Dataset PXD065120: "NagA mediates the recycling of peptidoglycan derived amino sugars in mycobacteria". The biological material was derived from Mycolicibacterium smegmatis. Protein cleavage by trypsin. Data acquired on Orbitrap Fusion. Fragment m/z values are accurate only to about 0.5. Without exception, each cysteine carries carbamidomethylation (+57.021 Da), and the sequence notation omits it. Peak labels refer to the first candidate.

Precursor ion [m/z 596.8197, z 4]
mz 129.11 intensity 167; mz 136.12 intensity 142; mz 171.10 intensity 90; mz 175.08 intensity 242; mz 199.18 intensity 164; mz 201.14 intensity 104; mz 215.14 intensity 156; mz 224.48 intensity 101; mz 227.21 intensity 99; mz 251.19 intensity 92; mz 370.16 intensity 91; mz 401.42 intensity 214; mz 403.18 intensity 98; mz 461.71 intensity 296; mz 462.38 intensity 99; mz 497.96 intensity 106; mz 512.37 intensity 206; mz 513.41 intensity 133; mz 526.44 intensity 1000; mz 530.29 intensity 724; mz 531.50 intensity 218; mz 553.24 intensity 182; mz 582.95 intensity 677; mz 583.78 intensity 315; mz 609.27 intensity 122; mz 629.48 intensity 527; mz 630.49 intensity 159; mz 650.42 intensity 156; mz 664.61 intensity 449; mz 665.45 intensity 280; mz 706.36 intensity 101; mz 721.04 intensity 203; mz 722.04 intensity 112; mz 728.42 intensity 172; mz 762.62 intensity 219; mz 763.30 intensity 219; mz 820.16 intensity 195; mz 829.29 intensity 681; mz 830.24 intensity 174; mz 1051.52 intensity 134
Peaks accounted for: 175.08 -> y_1 +R, 201.14 -> y_3^2+ +IL, 530.29 -> y_4 +E, 629.48 -> y_5 +V, 728.42 -> y_6 +V, 461.71 -> b_8^2+, 1051.52 -> b_9 +E, 526.44 -> b_9^2+, 582.95 -> b_10^2+ +L, 664.61 -> b_11^2+ +Y, 721.04 -> b_12^2+ +L, 829.29 -> b_14^2+ +TD, 553.24 -> b_14^3+, 512.37 -> y_4-18, 136.12 -> Imm-Y, 630.49 -> y_5 isotope
Shortlist:
#1 LRSDNAQHELYLTDVVEILR (confidence 99%)
Calculated monoisotopic mass: 2383.2496 Da; Cleavages seen: 10 of 19; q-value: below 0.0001; Source protein: Bifunctional protein GlmU (glmU, A0R3C7); Protein's organism: Mycolicibacterium smegmatis; Neutral mass: 2383.250 Da; Order taken from the database: L1-H8, T13-D14